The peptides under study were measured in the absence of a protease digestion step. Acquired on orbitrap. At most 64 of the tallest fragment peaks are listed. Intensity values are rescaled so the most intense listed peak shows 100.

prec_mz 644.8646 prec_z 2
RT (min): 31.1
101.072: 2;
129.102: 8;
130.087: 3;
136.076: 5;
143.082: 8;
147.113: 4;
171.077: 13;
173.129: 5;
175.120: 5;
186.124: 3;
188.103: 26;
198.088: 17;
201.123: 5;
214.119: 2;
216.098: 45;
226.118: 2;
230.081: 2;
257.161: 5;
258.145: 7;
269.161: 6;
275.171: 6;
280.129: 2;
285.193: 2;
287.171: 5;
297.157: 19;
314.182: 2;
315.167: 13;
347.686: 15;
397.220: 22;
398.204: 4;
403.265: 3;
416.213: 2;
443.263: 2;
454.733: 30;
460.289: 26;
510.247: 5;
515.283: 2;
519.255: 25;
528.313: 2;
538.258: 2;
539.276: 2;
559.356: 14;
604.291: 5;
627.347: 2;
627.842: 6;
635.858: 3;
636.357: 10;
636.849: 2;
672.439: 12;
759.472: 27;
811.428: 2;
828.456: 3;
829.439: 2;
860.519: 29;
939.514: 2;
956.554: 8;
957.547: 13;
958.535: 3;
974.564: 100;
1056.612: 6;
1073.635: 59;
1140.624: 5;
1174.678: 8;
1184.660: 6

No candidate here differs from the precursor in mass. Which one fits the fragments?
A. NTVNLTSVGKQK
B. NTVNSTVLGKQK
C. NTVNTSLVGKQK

NTVNTSLVGKQK, option C.

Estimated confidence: 0.99
Fragment matches:
101.072: imm. Q
129.102: y1-H2O
130.087: y1-NH3
147.113: y1
173.129: int TV-CO
186.124: int GK
188.103: a2
198.088: b2-H2O
201.123: int TV
214.119: int VN
216.098: b2
257.161: y2-H2O
258.145: y2-NH3
275.171: y2
285.193: int VGK
287.171: a3
297.157: b3-H2O
314.182: int GKQ
315.167: b3
403.265: y3
416.213: int TVNT
443.263: y4-NH3
460.289: y4
528.313: y10-H2O(2+)
559.356: y5
635.858: precursor-H2O(2+)
636.357: precursor-NH3(2+)
672.439: y6
759.472: y7
811.428: b8-H2O
829.439: b8
860.519: y8
956.554: y9-H2O
974.564: y9
1056.612: y10-NH3
1073.635: y10
1174.678: y11